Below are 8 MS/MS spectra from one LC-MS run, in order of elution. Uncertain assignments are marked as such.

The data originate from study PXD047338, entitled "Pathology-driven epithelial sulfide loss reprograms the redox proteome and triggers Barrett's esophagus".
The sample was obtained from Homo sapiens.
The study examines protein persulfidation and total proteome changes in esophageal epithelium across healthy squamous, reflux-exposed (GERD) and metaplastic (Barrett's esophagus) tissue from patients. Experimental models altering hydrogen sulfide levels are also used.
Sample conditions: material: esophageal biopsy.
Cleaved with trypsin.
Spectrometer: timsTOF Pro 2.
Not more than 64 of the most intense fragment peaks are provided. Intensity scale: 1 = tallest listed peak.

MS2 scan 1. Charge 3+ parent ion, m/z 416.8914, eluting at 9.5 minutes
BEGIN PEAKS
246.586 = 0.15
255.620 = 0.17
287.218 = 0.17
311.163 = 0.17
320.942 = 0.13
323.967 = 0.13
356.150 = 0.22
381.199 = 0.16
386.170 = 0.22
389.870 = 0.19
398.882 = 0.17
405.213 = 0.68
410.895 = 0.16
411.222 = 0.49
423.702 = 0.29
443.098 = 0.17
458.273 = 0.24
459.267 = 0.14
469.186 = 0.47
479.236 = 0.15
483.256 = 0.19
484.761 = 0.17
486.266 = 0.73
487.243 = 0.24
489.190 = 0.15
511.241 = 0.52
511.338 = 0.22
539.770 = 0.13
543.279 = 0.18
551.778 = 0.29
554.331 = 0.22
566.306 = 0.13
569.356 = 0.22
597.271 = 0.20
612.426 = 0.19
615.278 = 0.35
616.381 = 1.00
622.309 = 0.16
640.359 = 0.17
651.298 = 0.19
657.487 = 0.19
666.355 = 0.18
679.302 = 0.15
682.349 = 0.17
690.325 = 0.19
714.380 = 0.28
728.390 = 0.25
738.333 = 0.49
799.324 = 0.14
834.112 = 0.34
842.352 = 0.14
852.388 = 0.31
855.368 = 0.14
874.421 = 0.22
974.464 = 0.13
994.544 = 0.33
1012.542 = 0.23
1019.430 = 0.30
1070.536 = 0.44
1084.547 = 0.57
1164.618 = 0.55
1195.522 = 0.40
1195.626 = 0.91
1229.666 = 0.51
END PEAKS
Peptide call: no reliable match
Precursor neutral mass: 1247.652 Da

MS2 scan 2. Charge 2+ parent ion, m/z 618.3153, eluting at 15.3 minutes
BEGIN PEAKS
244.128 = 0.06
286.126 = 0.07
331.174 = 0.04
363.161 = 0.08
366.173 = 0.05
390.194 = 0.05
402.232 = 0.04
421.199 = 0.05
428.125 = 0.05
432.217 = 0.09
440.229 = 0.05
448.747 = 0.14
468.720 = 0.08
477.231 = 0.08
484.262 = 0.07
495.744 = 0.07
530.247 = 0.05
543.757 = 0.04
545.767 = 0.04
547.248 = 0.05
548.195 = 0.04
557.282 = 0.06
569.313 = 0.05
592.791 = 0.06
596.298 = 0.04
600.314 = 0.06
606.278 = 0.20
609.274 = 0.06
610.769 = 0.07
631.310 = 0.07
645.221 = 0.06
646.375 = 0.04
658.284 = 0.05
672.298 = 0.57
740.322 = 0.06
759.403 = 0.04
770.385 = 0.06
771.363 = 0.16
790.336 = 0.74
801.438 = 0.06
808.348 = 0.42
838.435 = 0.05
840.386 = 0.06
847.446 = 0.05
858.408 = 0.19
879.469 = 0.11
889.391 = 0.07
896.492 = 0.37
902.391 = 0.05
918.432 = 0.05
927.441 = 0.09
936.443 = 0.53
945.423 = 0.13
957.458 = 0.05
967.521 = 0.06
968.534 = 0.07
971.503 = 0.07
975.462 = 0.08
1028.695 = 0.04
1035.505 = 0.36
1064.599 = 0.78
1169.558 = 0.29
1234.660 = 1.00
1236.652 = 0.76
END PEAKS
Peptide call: SLVKW[Oxidation]ESENK
Conf.: 90%
PTMs: oxidation on W5 | Theoretical neutral mass: 1234.6194 Da | Precursor error: -2.7 ppm | Precursor neutral mass: 1234.616 Da | Stretches of unproven order: S1-L2, N9-K10
Fragment assignments:
BEGIN PEAKS
244.128 = 0.06 <y2-17>
286.126 = 0.07 <?>
331.174 = 0.04 <?>
363.161 = 0.08 <?>
366.173 = 0.05 <?>
390.194 = 0.05 <y3>
402.232 = 0.04 <?>
421.199 = 0.05 <?>
428.125 = 0.05 <?>
432.217 = 0.09 <?>
440.229 = 0.05 <?>
448.747 = 0.14 <?>
468.720 = 0.08 <y7^2+>
477.231 = 0.08 <y4>
484.262 = 0.07 <?>
495.744 = 0.07 <?>
530.247 = 0.05 <?>
543.757 = 0.04 <?>
545.767 = 0.04 <?>
547.248 = 0.05 <int KW[Oxidation]ES>
548.195 = 0.04 <int W[Oxidation]ESE>
557.282 = 0.06 <?>
569.313 = 0.05 <?>
592.791 = 0.06 <?>
596.298 = 0.04 <?>
600.314 = 0.06 <?>
606.278 = 0.20 <y5>
609.274 = 0.06 <?>
610.769 = 0.07 <?>
631.310 = 0.07 <?>
645.221 = 0.06 <?>
646.375 = 0.04 <?>
658.284 = 0.05 <?>
672.298 = 0.57 <?>
740.322 = 0.06 <?>
759.403 = 0.04 <b6>
770.385 = 0.06 <?>
771.363 = 0.16 <?>
790.336 = 0.74 <y6-18>
801.438 = 0.06 <?>
808.348 = 0.42 <y6>
838.435 = 0.05 <?>
840.386 = 0.06 <?>
847.446 = 0.05 <?>
858.408 = 0.19 <?>
879.469 = 0.11 <?>
889.391 = 0.07 <?>
896.492 = 0.37 <?>
902.391 = 0.05 <?>
918.432 = 0.05 <y7-18>
927.441 = 0.09 <?>
936.443 = 0.53 <y7>
945.423 = 0.13 <?>
957.458 = 0.05 <b8-18>
967.521 = 0.06 <?>
968.534 = 0.07 <?>
971.503 = 0.07 <?>
975.462 = 0.08 <b8>
1028.695 = 0.04 <?>
1035.505 = 0.36 <y8>
1064.599 = 0.78 <?>
1169.558 = 0.29 <?>
1234.660 = 1.00 <?>
1236.652 = 0.76 <?>
END PEAKS

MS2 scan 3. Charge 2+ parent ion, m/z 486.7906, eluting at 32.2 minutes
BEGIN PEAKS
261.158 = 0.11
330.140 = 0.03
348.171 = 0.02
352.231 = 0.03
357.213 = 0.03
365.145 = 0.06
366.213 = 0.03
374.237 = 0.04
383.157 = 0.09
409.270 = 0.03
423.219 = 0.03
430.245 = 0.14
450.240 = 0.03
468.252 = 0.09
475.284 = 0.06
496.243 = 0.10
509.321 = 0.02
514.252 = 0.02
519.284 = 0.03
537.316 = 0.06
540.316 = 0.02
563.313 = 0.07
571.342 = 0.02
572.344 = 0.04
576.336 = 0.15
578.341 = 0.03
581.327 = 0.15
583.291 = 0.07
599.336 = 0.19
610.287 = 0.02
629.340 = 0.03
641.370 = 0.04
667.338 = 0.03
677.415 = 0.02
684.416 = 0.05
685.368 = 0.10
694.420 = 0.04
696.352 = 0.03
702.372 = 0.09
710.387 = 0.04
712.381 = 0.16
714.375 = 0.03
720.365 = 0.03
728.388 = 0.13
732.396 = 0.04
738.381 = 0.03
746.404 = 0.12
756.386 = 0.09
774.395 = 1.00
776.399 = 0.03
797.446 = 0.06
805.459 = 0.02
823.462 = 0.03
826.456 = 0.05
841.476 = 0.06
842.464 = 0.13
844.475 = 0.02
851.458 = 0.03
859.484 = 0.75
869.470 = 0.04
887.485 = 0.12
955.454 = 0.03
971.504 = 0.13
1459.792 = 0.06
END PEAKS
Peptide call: IIST[Dehydrated]TTLNK
Conf.: 45%
Next best: IIS[Dehydrated]TTTLNK (prob. 40%); something unlisted (prob. 15%)
The fragments leave the site open.
Precursor neutral mass: 971.567 Da
Fragment assignments, assuming the first:
BEGIN PEAKS
261.158 = 0.11 <?>
330.140 = 0.03 <?>
348.171 = 0.02 <?>
352.231 = 0.03 <?>
357.213 = 0.03 <y3-17>
365.145 = 0.06 <?>
366.213 = 0.03 <?>
374.237 = 0.04 <y3>
383.157 = 0.09 <?>
409.270 = 0.03 <?>
423.219 = 0.03 <?>
430.245 = 0.14 <y8^2+>
450.240 = 0.03 <?>
468.252 = 0.09 <?>
475.284 = 0.06 <y4>
496.243 = 0.10 <?>
509.321 = 0.02 <?>
514.252 = 0.02 <?>
519.284 = 0.03 <?>
537.316 = 0.06 <?>
540.316 = 0.02 <?>
563.313 = 0.07 <?>
571.342 = 0.02 <a6>
572.344 = 0.04 <?>
576.336 = 0.15 <y5>
578.341 = 0.03 <?>
581.327 = 0.15 <b6-18>
583.291 = 0.07 <?>
599.336 = 0.19 <b6>
610.287 = 0.02 <?>
629.340 = 0.03 <?>
641.370 = 0.04 <?>
667.338 = 0.03 <?>
677.415 = 0.02 <?>
684.416 = 0.05 <?>
685.368 = 0.10 <?>
694.420 = 0.04 <?>
696.352 = 0.03 <?>
702.372 = 0.09 <?>
710.387 = 0.04 <?>
712.381 = 0.16 <?>
714.375 = 0.03 <?>
720.365 = 0.03 <?>
728.388 = 0.13 <y7-18>
732.396 = 0.04 <?>
738.381 = 0.03 <?>
746.404 = 0.12 <y7>
756.386 = 0.09 <?>
774.395 = 1.00 <?>
776.399 = 0.03 <?>
797.446 = 0.06 <?>
805.459 = 0.02 <?>
823.462 = 0.03 <?>
826.456 = 0.05 <b8>
841.476 = 0.06 <y8-18>
842.464 = 0.13 <y8-17>
844.475 = 0.02 <?>
851.458 = 0.03 <?>
859.484 = 0.75 <y8>
869.470 = 0.04 <?>
887.485 = 0.12 <?>
955.454 = 0.03 <?>
971.504 = 0.13 <?>
1459.792 = 0.06 <?>
END PEAKS

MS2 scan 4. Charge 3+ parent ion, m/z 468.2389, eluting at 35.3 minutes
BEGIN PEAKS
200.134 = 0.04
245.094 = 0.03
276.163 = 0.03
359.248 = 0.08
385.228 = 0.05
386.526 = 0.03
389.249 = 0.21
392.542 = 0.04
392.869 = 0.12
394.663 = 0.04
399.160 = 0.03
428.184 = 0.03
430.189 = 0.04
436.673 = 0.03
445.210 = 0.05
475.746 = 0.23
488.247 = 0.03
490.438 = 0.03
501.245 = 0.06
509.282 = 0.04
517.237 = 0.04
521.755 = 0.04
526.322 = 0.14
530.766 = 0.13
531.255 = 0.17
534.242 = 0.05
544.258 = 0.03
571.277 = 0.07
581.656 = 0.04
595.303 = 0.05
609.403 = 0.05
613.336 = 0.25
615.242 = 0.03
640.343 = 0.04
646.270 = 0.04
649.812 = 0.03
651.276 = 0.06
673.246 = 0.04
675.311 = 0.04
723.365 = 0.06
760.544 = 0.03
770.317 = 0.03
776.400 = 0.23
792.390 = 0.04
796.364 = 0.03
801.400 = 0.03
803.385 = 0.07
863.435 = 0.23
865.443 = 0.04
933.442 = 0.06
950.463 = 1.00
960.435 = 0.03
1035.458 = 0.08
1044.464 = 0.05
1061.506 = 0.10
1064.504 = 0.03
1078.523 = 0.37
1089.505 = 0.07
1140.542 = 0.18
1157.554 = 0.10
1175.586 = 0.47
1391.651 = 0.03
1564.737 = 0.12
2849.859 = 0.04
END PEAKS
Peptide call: NLPQSSYSHLTR
Conf.: 99%
PTMs: none | Theoretical neutral mass: 1401.7001 Da | Precursor error: -3.7 ppm | Precursor neutral mass: 1401.695 Da | Stretches of unproven order: N1-L2, S8-H9, T11-R12
Fragment assignments:
BEGIN PEAKS
200.134 = 0.04 <?>
245.094 = 0.03 <?>
276.163 = 0.03 <y2>
359.248 = 0.08 <?>
385.228 = 0.05 <?>
386.526 = 0.03 <?>
389.249 = 0.21 <y3>
392.542 = 0.04 <?>
392.869 = 0.12 <?>
394.663 = 0.04 <?>
399.160 = 0.03 <?>
428.184 = 0.03 <?>
430.189 = 0.04 <?>
436.673 = 0.03 <?>
445.210 = 0.05 <?>
475.746 = 0.23 <?>
488.247 = 0.03 <?>
490.438 = 0.03 <?>
501.245 = 0.06 <int YSHL>
509.282 = 0.04 <y4-17>
517.237 = 0.04 <?>
521.755 = 0.04 <?>
526.322 = 0.14 <?>
530.766 = 0.13 <y9-18^2+>
531.255 = 0.17 <y9-17^2+>
534.242 = 0.05 <?>
544.258 = 0.03 <?>
571.277 = 0.07 <?>
581.656 = 0.04 <?>
595.303 = 0.05 <?>
609.403 = 0.05 <?>
613.336 = 0.25 <y5>
615.242 = 0.03 <?>
640.343 = 0.04 <?>
646.270 = 0.04 <?>
649.812 = 0.03 <?>
651.276 = 0.06 <?>
673.246 = 0.04 <?>
675.311 = 0.04 <?>
723.365 = 0.06 <?>
760.544 = 0.03 <?>
770.317 = 0.03 <?>
776.400 = 0.23 <y6>
792.390 = 0.04 <?>
796.364 = 0.03 <?>
801.400 = 0.03 <?>
803.385 = 0.07 <?>
863.435 = 0.23 <y7>
865.443 = 0.04 <?>
933.442 = 0.06 <y8-17>
950.463 = 1.00 <y8>
960.435 = 0.03 <?>
1035.458 = 0.08 <?>
1044.464 = 0.05 <?>
1061.506 = 0.10 <y9-17>
1064.504 = 0.03 <?>
1078.523 = 0.37 <y9>
1089.505 = 0.07 <?>
1140.542 = 0.18 <?>
1157.554 = 0.10 <y10-18>
1175.586 = 0.47 <y10>
1391.651 = 0.03 <?>
1564.737 = 0.12 <?>
2849.859 = 0.04 <?>
END PEAKS

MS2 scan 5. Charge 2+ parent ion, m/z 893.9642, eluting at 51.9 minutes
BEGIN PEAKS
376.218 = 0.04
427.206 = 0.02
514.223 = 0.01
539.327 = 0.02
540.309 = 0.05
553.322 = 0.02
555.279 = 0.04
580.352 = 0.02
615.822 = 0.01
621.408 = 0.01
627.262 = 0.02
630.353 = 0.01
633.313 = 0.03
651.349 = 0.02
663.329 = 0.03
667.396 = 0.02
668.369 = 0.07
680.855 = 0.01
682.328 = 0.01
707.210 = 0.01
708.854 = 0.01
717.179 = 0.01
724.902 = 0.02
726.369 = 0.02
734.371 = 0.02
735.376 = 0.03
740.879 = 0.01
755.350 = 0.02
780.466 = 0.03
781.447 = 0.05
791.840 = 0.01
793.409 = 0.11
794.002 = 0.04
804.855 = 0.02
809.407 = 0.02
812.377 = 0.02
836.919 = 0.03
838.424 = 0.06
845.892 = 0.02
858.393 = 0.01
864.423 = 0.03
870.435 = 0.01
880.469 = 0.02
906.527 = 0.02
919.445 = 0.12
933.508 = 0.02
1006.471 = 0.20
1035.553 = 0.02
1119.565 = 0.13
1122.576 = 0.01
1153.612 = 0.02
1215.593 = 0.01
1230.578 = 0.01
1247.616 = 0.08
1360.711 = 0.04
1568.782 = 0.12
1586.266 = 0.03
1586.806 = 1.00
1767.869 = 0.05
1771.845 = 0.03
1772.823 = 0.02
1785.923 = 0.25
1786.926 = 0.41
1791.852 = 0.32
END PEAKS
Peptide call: ISPQ[Deamidated]IQLSGQTEQTQK
Conf.: 75%
Next best: ISPQIQLSGQTEQTQK as its M+1 isotope (prob. 20%)
The 1 Da shift has two readings: isotope or deamidation.
Precursor neutral mass: 1785.914 Da
Fragment assignments, assuming the first:
BEGIN PEAKS
376.218 = 0.04 <y3>
427.206 = 0.02 <?>
514.223 = 0.01 <?>
539.327 = 0.02 <?>
540.309 = 0.05 <b5>
553.322 = 0.02 <?>
555.279 = 0.04 <?>
580.352 = 0.02 <?>
615.822 = 0.01 <?>
621.408 = 0.01 <?>
627.262 = 0.02 <?>
630.353 = 0.01 <?>
633.313 = 0.03 <y5>
651.349 = 0.02 <?>
663.329 = 0.03 <?>
667.396 = 0.02 <?>
668.369 = 0.07 <b6>
680.855 = 0.01 <y12^2+>
682.328 = 0.01 <?>
707.210 = 0.01 <?>
708.854 = 0.01 <?>
717.179 = 0.01 <?>
724.902 = 0.02 <?>
726.369 = 0.02 <?>
734.371 = 0.02 <y6>
735.376 = 0.03 <?>
740.879 = 0.01 <?>
755.350 = 0.02 <?>
780.466 = 0.03 <?>
781.447 = 0.05 <b7>
791.840 = 0.01 <?>
793.409 = 0.11 <?>
794.002 = 0.04 <?>
804.855 = 0.02 <?>
809.407 = 0.02 <?>
812.377 = 0.02 <?>
836.919 = 0.03 <?>
838.424 = 0.06 <?>
845.892 = 0.02 <?>
858.393 = 0.01 <?>
864.423 = 0.03 <?>
870.435 = 0.01 <?>
880.469 = 0.02 <?>
906.527 = 0.02 <?>
919.445 = 0.12 <y8>
933.508 = 0.02 <?>
1006.471 = 0.20 <y9>
1035.553 = 0.02 <b10-18>
1119.565 = 0.13 <y10>
1122.576 = 0.01 <?>
1153.612 = 0.02 <?>
1215.593 = 0.01 <?>
1230.578 = 0.01 <y11-17>
1247.616 = 0.08 <y11>
1360.711 = 0.04 <y12>
1568.782 = 0.12 <y14-18>
1586.266 = 0.03 <?>
1586.806 = 1.00 <y14>
1767.869 = 0.05 <?>
1771.845 = 0.03 <?>
1772.823 = 0.02 <?>
1785.923 = 0.25 <?>
1786.926 = 0.41 <precursor>
1791.852 = 0.32 <?>
END PEAKS

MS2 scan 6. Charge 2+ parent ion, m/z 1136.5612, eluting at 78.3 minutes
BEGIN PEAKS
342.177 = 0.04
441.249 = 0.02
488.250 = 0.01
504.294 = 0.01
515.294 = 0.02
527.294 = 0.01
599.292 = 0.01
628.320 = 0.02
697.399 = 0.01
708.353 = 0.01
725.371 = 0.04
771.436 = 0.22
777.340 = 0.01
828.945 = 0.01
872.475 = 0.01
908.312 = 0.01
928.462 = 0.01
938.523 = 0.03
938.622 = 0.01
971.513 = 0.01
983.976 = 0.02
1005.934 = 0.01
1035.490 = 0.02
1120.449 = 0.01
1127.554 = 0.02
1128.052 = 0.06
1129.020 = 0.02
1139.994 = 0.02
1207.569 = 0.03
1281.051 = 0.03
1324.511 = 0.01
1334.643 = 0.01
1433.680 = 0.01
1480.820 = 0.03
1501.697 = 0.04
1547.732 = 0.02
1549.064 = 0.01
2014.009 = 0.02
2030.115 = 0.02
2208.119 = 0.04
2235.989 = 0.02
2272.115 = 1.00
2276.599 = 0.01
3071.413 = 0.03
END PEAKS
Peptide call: NQVVGQVNVEM[Oxidation]DATPGIDLTR
Conf.: 90%
PTMs: oxidation on M11 | Theoretical neutral mass: 2271.1165 Da | Precursor error: -3.8 ppm | Precursor neutral mass: 2271.108 Da | Stretches of unproven order: N1-V3, G5-V7, E10-A13, P15-R21
Fragment assignments:
BEGIN PEAKS
342.177 = 0.04 <b3>
441.249 = 0.02 <b4>
488.250 = 0.01 <?>
504.294 = 0.01 <?>
515.294 = 0.02 <?>
527.294 = 0.01 <?>
599.292 = 0.01 <?>
628.320 = 0.02 <?>
697.399 = 0.01 <?>
708.353 = 0.01 <y13-18^2+>
725.371 = 0.04 <?>
771.436 = 0.22 <y7>
777.340 = 0.01 <?>
828.945 = 0.01 <?>
872.475 = 0.01 <y8>
908.312 = 0.01 <?>
928.462 = 0.01 <?>
938.523 = 0.03 <b9>
938.622 = 0.01 <?>
971.513 = 0.01 <?>
983.976 = 0.02 <?>
1005.934 = 0.01 <?>
1035.490 = 0.02 <?>
1120.449 = 0.01 <?>
1127.554 = 0.02 <precursor-18^2+>
1128.052 = 0.06 <precursor-17^2+>
1129.020 = 0.02 <?>
1139.994 = 0.02 <?>
1207.569 = 0.03 <?>
1281.051 = 0.03 <?>
1324.511 = 0.01 <?>
1334.643 = 0.01 <y12>
1433.680 = 0.01 <y13>
1480.820 = 0.03 <?>
1501.697 = 0.04 <b14>
1547.732 = 0.02 <y14>
1549.064 = 0.01 <?>
2014.009 = 0.02 <?>
2030.115 = 0.02 <?>
2208.119 = 0.04 <?>
2235.989 = 0.02 <?>
2272.115 = 1.00 <precursor>
2276.599 = 0.01 <?>
3071.413 = 0.03 <?>
END PEAKS

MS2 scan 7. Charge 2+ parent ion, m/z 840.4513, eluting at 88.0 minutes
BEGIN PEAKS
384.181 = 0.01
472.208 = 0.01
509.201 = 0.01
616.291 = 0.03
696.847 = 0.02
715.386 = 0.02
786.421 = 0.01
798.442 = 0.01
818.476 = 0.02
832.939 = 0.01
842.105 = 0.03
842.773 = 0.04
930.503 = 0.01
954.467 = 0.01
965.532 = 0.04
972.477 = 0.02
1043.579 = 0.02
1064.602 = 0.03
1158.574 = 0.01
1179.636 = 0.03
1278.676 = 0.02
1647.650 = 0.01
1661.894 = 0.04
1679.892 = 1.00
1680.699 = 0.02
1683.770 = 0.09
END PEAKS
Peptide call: KGTDVN[Deamidated]VFNTILTTR
Conf.: 90%
PTMs: deamidation on N6 | Theoretical neutral mass: 1678.8890 Da | Precursor error: -0.6 ppm | Precursor neutral mass: 1678.888 Da | Stretches of unproven order: K1-V5, N9-R15
Fragment assignments:
BEGIN PEAKS
384.181 = 0.01 <b4-18>
472.208 = 0.01 <?>
509.201 = 0.01 <?>
616.291 = 0.03 <b6>
696.847 = 0.02 <?>
715.386 = 0.02 <?>
786.421 = 0.01 <?>
798.442 = 0.01 <?>
818.476 = 0.02 <y7>
832.939 = 0.01 <?>
842.105 = 0.03 <?>
842.773 = 0.04 <?>
930.503 = 0.01 <?>
954.467 = 0.01 <?>
965.532 = 0.04 <y8>
972.477 = 0.02 <?>
1043.579 = 0.02 <?>
1064.602 = 0.03 <y9>
1158.574 = 0.01 <?>
1179.636 = 0.03 <y10>
1278.676 = 0.02 <?>
1647.650 = 0.01 <?>
1661.894 = 0.04 <?>
1679.892 = 1.00 <precursor>
1680.699 = 0.02 <?>
1683.770 = 0.09 <?>
END PEAKS

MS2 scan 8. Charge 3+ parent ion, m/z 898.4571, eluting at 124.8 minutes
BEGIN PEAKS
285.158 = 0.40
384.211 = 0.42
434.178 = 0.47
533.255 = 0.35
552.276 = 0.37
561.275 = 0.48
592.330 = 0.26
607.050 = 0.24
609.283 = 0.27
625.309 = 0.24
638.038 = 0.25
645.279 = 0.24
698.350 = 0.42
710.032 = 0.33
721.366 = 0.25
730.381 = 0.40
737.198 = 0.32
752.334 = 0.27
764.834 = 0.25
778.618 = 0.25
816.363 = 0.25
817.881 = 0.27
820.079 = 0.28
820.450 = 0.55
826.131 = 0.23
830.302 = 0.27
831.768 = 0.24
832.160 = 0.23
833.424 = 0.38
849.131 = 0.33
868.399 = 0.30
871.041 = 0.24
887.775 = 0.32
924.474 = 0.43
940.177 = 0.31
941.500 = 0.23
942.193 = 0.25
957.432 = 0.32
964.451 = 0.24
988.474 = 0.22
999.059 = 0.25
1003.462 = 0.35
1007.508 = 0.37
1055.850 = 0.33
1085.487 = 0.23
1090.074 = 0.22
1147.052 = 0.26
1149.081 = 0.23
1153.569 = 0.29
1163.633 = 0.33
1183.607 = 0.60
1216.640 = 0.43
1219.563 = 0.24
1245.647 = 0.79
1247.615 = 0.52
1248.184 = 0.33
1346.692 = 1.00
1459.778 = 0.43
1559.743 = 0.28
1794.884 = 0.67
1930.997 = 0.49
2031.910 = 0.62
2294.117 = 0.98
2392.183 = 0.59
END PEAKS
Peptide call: TVTVNM[Oxidation]TAWTIIYN[Deamidated]GTLVHEVWK
Conf.: 45%
Next best: something unlisted (prob. 55%)
Precursor neutral mass: 2692.349 Da
Fragment assignments:
BEGIN PEAKS
285.158 = 0.40 <?>
384.211 = 0.42 <?>
434.178 = 0.47 <?>
533.255 = 0.35 <?>
552.276 = 0.37 <?>
561.275 = 0.48 <?>
592.330 = 0.26 <?>
607.050 = 0.24 <?>
609.283 = 0.27 <?>
625.309 = 0.24 <?>
638.038 = 0.25 <?>
645.279 = 0.24 <b6-17>
698.350 = 0.42 <y5>
710.032 = 0.33 <?>
721.366 = 0.25 <y12-18^2+>
730.381 = 0.40 <y12^2+>
737.198 = 0.32 <?>
752.334 = 0.27 <?>
764.834 = 0.25 <?>
778.618 = 0.25 <?>
816.363 = 0.25 <?>
817.881 = 0.27 <?>
820.079 = 0.28 <?>
820.450 = 0.55 <?>
826.131 = 0.23 <?>
830.302 = 0.27 <?>
831.768 = 0.24 <?>
832.160 = 0.23 <?>
833.424 = 0.38 <?>
849.131 = 0.33 <?>
868.399 = 0.30 <?>
871.041 = 0.24 <?>
887.775 = 0.32 <?>
924.474 = 0.43 <?>
940.177 = 0.31 <?>
941.500 = 0.23 <?>
942.193 = 0.25 <?>
957.432 = 0.32 <?>
964.451 = 0.24 <?>
988.474 = 0.22 <?>
999.059 = 0.25 <?>
1003.462 = 0.35 <b9-17>
1007.508 = 0.37 <y17-18^2+>
1055.850 = 0.33 <?>
1085.487 = 0.23 <?>
1090.074 = 0.22 <?>
1147.052 = 0.26 <y19^2+>
1149.081 = 0.23 <?>
1153.569 = 0.29 <?>
1163.633 = 0.33 <?>
1183.607 = 0.60 <y10>
1216.640 = 0.43 <?>
1219.563 = 0.24 <?>
1245.647 = 0.79 <?>
1247.615 = 0.52 <?>
1248.184 = 0.33 <?>
1346.692 = 1.00 <y11>
1459.778 = 0.43 <y12>
1559.743 = 0.28 <?>
1794.884 = 0.67 <?>
1930.997 = 0.49 <y16>
2031.910 = 0.62 <?>
2294.117 = 0.98 <?>
2392.183 = 0.59 <y20>
END PEAKS